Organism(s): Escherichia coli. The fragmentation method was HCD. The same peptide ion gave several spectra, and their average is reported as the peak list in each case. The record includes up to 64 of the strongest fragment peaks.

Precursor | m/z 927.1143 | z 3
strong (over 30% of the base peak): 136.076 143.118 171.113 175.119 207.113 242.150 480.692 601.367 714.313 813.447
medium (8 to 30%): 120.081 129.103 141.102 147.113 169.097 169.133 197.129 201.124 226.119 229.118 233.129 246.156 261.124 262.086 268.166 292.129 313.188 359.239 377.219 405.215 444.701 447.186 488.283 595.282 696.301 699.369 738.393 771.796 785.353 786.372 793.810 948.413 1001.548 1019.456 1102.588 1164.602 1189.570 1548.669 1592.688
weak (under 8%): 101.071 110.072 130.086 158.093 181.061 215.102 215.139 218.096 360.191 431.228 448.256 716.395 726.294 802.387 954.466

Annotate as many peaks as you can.
y1 (175.119) | y2 (246.156) | y3 (359.239) | y4 (488.283) | y5 (601.367) | y6 (716.395) | y7 (813.447) | b2 (171.113) | b3 (242.150) | b4 (405.215) | y1-NH3 (158.093) | y6-NH3 (699.369) | a2 (143.118) | a4 (377.219) | int. AP-CO (141.102) | int. AP (169.097) | int. DL-CO (201.124) | int. DL (229.118) | int. PY-CO (233.129) | int. PY (261.124) | int. PYAD (447.186) | imm Y (136.076)

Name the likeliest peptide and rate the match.
* GLAYAPYADLVWC[Nethylmaleimide]ETSTPDLELAR (99%)

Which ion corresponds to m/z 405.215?
m/z 405.215 is assigned as b4, that is, the first 4 residues (GLAY), charge 1+.